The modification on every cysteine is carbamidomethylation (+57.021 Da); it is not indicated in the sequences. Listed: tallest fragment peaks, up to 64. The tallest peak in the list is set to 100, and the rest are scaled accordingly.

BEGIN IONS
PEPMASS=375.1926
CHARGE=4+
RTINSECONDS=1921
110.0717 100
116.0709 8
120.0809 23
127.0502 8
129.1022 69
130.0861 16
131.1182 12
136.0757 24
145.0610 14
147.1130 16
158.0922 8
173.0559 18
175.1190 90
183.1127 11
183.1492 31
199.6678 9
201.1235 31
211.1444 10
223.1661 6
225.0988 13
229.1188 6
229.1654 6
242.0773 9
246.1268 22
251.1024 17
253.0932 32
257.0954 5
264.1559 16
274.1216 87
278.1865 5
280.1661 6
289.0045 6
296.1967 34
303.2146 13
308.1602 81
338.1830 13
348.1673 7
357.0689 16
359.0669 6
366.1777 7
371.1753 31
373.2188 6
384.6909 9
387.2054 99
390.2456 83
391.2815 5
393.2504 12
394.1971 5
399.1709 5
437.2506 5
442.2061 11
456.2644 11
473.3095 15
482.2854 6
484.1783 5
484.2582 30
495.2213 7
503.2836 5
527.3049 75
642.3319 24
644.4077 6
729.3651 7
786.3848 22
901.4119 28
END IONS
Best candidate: ICLPIDGSDHSKR
Confidence: almost certain, 99%
Modifications: only the fixed ones | Matched intensity: 66% | Bonds covered: 11 of 12 | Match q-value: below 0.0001 | Neutral mass: 1496.741 Da | Residues the ladder does not order: I1-C2
Explained peaks:
imm. H	110.0717
internal-GS-H2O	127.0502
internal-GS	145.0610
y_1-NH3	158.0922
internal-DG	173.0559
y_1	175.1190
internal-LP-CO	183.1492
internal-ID-CO	201.1235
internal-LP	211.1444
internal-HS	225.0988
internal-ID	229.1188
a_2	246.1268
internal-DH	253.0932
y_4++	264.1559
b_2	274.1216
y_2	303.2146
internal-CLP	371.1753
y_3-NH3	373.2188
y_7-H2O++	384.6909
b_3	387.2054
y_3	390.2456
y_8-H2O++	442.2061
a_4	456.2644
b_4	484.2582
y_4	527.3049
y_5	642.3319
y_6	729.3651
y_7	786.3848
y_8	901.4119

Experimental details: Organism: Schistosoma mansoni. Recorded for this sample: material: esophageal fragment; time: adult, 45 days after mouse infection. Protein cleavage by trypsin.